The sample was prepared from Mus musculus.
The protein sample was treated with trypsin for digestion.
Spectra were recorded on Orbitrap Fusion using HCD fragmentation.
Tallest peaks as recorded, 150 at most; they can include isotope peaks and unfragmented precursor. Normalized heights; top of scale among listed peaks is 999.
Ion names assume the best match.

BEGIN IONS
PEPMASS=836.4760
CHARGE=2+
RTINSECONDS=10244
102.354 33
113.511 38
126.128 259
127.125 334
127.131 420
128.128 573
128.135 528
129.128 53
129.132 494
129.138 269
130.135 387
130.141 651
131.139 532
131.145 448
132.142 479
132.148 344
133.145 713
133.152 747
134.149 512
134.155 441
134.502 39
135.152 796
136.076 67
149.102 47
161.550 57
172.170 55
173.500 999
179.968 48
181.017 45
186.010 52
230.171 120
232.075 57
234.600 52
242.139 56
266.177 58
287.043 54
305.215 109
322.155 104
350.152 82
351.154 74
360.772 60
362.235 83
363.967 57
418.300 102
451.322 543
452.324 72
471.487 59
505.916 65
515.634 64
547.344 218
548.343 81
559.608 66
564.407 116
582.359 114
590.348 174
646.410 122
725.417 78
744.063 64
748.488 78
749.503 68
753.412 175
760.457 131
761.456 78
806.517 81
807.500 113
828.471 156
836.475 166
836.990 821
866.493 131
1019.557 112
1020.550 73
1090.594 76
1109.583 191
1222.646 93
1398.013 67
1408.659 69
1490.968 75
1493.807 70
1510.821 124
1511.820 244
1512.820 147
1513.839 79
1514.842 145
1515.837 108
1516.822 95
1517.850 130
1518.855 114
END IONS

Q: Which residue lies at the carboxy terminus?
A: The residue is lysine (K).

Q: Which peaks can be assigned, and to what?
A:
ion	m/z
y1 +K[TMTpro]	451.322
y2 +M	582.359
b1 +[TMTpro]-L	418.300
b2 +E	547.344
b3 +V	646.410
b4 +N	760.457
b6 +MQ	1019.557
b7 +A	1090.594
parent(2+)	836.475
cleaved tag	305.215
reporter	126.128
reporter	127.125
reporter	127.131
reporter	128.128
reporter	128.135
reporter	129.128
reporter	129.132
reporter	129.138
reporter	130.135
reporter	130.141
reporter	131.139
reporter	131.145
reporter	132.142
reporter	132.148
reporter	133.145
reporter	133.152
reporter	134.149
reporter	134.155
reporter	135.152
y1+i	452.324
b2+i	548.343
b4+i	761.456

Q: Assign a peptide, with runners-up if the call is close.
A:
* [TMTpro]-LEVNMQAMK[TMTpro] (very high, 99%)

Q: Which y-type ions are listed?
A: y1 and y2.

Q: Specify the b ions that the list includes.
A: b1, b2, b3, b4, b6 and b7.